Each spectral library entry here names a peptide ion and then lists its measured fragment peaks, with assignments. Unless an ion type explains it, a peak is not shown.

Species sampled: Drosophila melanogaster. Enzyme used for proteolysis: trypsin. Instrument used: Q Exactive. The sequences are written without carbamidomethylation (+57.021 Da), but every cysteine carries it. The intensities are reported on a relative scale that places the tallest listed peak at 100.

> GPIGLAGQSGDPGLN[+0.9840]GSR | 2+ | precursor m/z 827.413
127.087	12	a2
155.081	15	b2
171.113	3	internal IG
175.119	3	y1
240.171	3	a3
268.166	6	b3
319.172	27	y3
325.187	10	b4
410.276	21	a5
434.199	16	y4
438.275	10	b5
481.314	10	a6
509.310	7	b6
701.357	100	y7
818.889	3	precursor-NH3(2+)
873.410	5	y9
953.474	10	b11
960.438	16	y10
1088.500	8	y11
1145.523	31	y12
1216.554	30	y13
1329.644	5	y14
1386.658	16	y15
Chance of being right: 0.99